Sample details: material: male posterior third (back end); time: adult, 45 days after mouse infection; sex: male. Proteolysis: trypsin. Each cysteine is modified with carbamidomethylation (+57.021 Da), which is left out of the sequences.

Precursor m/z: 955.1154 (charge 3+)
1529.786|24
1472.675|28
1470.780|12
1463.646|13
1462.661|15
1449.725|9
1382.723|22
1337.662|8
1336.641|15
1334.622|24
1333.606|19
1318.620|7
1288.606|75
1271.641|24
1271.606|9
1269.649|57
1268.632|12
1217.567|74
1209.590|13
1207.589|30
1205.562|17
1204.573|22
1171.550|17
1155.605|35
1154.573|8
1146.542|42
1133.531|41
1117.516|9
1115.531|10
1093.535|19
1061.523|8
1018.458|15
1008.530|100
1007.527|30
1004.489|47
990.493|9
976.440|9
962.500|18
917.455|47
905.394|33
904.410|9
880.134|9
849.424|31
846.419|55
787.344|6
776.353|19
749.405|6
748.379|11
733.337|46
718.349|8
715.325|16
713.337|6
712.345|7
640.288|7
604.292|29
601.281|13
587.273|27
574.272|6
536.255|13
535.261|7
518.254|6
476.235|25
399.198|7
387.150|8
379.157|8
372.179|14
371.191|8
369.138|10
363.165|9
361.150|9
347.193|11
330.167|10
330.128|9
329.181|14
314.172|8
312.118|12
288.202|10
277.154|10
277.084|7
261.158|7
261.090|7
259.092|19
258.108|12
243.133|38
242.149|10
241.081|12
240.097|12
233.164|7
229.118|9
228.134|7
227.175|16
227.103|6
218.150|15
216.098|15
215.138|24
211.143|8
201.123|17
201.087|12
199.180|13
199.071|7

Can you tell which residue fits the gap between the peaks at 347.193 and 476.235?
The gap is 129.042, which matches glutamate (E), residue mass 129.043.

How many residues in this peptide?
25 residues.

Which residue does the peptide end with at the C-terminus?
K (lysine).

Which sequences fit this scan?
LEM[Oxidation]EKEELQAALEEAESALEQEEAK
Estimated confidence: firm

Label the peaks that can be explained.
int. EA 201.087
y2-NH3 201.123
a2 215.138
y2 218.150
int. EQ-H2O 240.097
int. EE-H2O 241.081
int. LQ 242.149
b2 243.133
int. EQ 258.108
int. EE 259.092
int. EM[Oxidation] 277.084
int. EEA-H2O 312.118
int. ALE 314.172
y3-H2O 329.181
int. EEA 330.128
y3-NH3 330.167
y3 347.193
int. EQE-H2O 369.138
int. ELQ 371.191
int. EEL 372.179
int. EQE 387.150
y4 476.235
y5-NH3 587.273
y5 604.292
y6-H2O 715.325
y6 733.337
b6 776.353
y7 846.419
b7 905.394
y8 917.455
y9 1004.489
b8 1018.458
y10-H2O 1115.531
y10 1133.531
b9 1146.542
y11 1204.573
b10 1217.567
b11 1288.606
y12 1333.606
y13 1462.661

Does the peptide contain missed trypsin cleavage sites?
Count: 1. Location: after K5.

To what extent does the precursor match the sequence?
Compared with the calculated m/z (955.1182), the error amounts to -3.0 ppm.